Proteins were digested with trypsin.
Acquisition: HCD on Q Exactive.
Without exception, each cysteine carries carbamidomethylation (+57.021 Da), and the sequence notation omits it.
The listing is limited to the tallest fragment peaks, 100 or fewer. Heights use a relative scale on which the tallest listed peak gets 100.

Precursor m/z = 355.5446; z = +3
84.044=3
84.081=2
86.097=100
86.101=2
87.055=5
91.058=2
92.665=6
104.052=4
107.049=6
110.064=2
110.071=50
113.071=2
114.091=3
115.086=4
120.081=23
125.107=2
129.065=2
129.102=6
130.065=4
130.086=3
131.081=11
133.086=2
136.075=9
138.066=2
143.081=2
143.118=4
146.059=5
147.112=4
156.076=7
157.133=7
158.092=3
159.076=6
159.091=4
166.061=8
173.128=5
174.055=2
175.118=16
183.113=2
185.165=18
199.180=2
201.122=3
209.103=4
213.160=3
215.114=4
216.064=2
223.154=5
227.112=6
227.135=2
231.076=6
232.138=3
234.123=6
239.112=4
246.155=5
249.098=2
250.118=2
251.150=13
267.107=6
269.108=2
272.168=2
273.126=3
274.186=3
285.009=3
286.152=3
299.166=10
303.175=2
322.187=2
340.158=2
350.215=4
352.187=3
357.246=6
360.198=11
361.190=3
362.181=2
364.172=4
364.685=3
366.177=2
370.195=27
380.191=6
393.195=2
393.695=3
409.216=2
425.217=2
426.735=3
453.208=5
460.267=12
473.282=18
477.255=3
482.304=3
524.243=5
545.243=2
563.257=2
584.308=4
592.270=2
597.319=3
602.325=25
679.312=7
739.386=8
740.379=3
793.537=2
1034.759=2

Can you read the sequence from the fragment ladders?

Precursor m/z 355.5446, charge 3+, neutral mass 1063.612 Da.

y ladder from the C-terminus, baseline water + proton = 19.018:
y1 175.118: +156.100 = R
y2 232.138: +57.020 = G
y3 303.175: +71.037 = A
y4 360.198: +57.023 = G
y5 473.282: +113.084 = L/I
y6 602.325: +129.043 = E
y7 739.386: +137.061 = H
From the last y ion to the intact peptide (MH+): 325.23 = a stretch that the mass alone does not identify

The steps fix <gap 325.23>HELGAGR, where a mass stands for residues that they leave open. Leu and Ile weigh the same, so both are written L.

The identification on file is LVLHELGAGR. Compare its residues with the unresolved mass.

325.23 = LVL (calculated 325.237)
Calculated mass 1063.614 Da; observed 1063.612 Da.

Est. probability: 99%
Assignments:
84.044	immonium E-H2O
86.097	immonium L/I
110.071	immonium H
129.065	GA internal
158.092	y1-NH3
175.118	y1
185.165	a2
213.160	b2
215.114	y2-NH3
223.154	LH-CO internal
232.138	y2
239.112	HE-CO internal
249.098	HE-H2O internal
251.150	LH internal
267.107	HE internal
286.152	y3-NH3
303.175	y3
350.215	VLH internal
360.198	y4
361.190	y7-H2O^2+
362.181	LHE-H2O internal
370.195	y7^2+
380.191	LHE internal
426.735	y8^2+
473.282	y5
584.308	y6-H2O
602.325	y6
739.386	y7